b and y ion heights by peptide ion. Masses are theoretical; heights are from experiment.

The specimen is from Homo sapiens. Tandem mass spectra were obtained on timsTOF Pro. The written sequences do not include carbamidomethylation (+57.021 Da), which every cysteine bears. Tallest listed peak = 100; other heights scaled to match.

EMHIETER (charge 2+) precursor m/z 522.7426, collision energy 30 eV
304.1616 40 = y2
398.1493 24 = b3
405.2092 21 = y3
534.2518 100 = y4
647.3359 40 = y5
741.3236 39 = b6
784.3948 46 = y6

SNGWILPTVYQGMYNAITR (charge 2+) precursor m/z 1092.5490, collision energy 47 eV
259.1037 14 = b3
445.1830 100 = b4
558.2671 63 = b5
574.3307 42 = y5
671.3511 29 = b6
737.3940 69 = y6
925.4560 32 = y8
1053.5146 33 = y9
1315.6464 25 = y11
1513.7468 20 = y13

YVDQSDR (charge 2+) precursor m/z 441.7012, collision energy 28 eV
263.1390 100 = b2
377.1779 38 = y3
505.2365 54 = y4
620.2634 84 = y5
719.3318 53 = y6

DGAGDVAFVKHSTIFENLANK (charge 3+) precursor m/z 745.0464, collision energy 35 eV
301.1143 13 = b4
416.1412 42 = b5
480.7429 42 = b10 2+
515.2096 54 = b6
559.3198 46 = y5
586.2467 72 = b7
637.3304 39 = y11 2+
688.3624 38 = y6
699.8542 100 = b14 2+
733.3151 33 = b8
824.4463 60 = y14 2+
832.3835 46 = b9
835.4308 32 = y7
859.9648 79 = y15 2+
894.9312 58 = b17 2+
909.4991 37 = y16 2+
948.5149 40 = y8
967.0125 4 = y17 2+
995.5233 39 = y18 2+
1031.0419 11 = y19 2+
1049.5626 39 = y9
1136.5946 61 = y10
1273.6536 33 = y11

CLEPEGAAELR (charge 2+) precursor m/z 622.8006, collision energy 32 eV
403.1646 100 = b3
488.2827 39 = y4
559.3198 39 = y5
842.4366 23 = y8
971.4792 58 = y9

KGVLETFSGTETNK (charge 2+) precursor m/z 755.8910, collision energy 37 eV
491.2460 71 = y4
592.2937 30 = y5
736.3472 100 = y7
775.4349 66 = b7
883.4156 66 = y8
919.4883 46 = b9
1020.5360 11 = b10
1113.5059 89 = y10
1149.5786 92 = b11
1226.5900 45 = y11

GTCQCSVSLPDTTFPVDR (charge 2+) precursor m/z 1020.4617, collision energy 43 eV
447.1656 15 = b4
486.2671 40 = y4
607.1963 18 = b5
633.3355 33 = y5
694.2283 14 = b6
734.3832 11 = y6
793.2968 32 = b7
835.4308 42 = y7
880.3287 19 = b8
993.4128 25 = b9
1047.5105 100 = y9
1090.4656 11 = b10
1160.5946 32 = y10
1205.4926 11 = b11
1247.6266 37 = y11
1346.6951 27 = y12
1407.5879 8 = b13
1433.7271 14 = y13
1554.6562 8 = b14

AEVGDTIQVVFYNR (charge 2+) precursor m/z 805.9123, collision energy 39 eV
357.1768 100 = b4
452.2252 37 = y3
573.2515 47 = b6
599.2936 42 = y4
686.3356 41 = b7
698.3621 51 = y5
797.4304 66 = y6
814.3941 66 = b8
913.4625 8 = b9
925.4890 96 = y7
1012.5309 54 = b10
1038.5731 40 = y8
1139.6207 54 = y9
1311.6692 31 = y11

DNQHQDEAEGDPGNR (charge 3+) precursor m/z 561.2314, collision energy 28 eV
434.1650 100 = b7 2+
443.2361 30 = y4
495.1946 33 = b4
615.2845 23 = y6
738.2802 44 = b6
744.3271 41 = y7
754.2877 40 = b14 2+
867.3228 42 = b7
938.3599 35 = b8
1239.4508 48 = b11